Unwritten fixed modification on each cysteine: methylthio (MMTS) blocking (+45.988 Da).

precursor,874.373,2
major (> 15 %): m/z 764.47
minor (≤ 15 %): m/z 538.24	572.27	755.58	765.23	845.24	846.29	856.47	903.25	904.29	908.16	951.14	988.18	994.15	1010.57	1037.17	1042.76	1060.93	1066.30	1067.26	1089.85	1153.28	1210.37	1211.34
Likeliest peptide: GYPGYGSYGGSSYYNR
Confidence: 90%
Chemical formula: C79H102N20O26
Calculated mass: 1746.7274 Da
Matched intensity: 78%
Backbone bonds with an ion: 4 of 15
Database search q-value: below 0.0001
Measured neutral mass: 1746.731 Da
Fragment matches: 764.47 [y(14)(2+)] | 1210.37 [y(11)] | 903.25 [y(8)] | 1211.34 [y(11) M+1] | 846.29 [y(7)] | 845.24 [b(8)] | 904.29 [y(8) M+1]

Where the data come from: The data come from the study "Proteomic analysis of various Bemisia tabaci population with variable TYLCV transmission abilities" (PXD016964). The sample analysed here came from Bemisia tabaci. Sample details: material: whole adult insects; medium: cotton seedlings. The enzyme used for digestion was trypsin. Acquired on LTQ Orbitrap Velos. Fragment tolerance: 0.5 m/z.